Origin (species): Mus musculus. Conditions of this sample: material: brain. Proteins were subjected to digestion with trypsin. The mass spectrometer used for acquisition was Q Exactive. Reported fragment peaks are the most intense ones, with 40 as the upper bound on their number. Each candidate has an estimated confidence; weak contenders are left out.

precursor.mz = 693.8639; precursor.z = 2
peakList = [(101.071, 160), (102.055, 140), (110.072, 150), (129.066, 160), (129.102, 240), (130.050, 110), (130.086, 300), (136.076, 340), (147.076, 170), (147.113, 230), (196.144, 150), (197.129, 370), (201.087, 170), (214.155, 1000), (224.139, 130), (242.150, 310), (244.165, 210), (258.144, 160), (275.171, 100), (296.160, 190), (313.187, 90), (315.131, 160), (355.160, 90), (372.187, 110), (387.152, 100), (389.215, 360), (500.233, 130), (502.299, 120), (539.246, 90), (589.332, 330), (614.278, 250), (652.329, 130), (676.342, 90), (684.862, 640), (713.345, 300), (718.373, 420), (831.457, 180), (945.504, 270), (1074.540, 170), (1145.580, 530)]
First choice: QIAENIESINQK - 99%
Modified residues: none; Elemental formula: C58H99N17O22; Calculated monoisotopic mass: 1385.7151 Da; Bonds covered: 10 of 11; Protein match: Serine/threonine-protein kinase Nek10 (Nek10, Q3UGM2); Protein positions: 498-509; Organism: Mus musculus; Stretches of unproven order: Q1-I2
Peak labels: [(101.071, "a1"), (102.055, "imm E"), (129.102, "y1-H2O"), (130.086, "y1-NH3"), (147.113, "y1"), (201.087, "internal-AE"), (214.155, "a2"), (224.139, "b2-H2O"), (242.150, "b2"), (258.144, "y2-NH3"), (275.171, "y2"), (296.160, "b3-NH3"), (313.187, "b3"), (315.131, "internal-AEN"), (372.187, "y3-NH3"), (389.215, "y3"), (502.299, "y4"), (539.246, "b5-NH3"), (589.332, "y5"), (652.329, "b6-NH3"), (684.862, "p-H2O++"), (718.373, "y6"), (831.457, "y7"), (945.504, "y8"), (1074.540, "y9"), (1145.580, "y10")]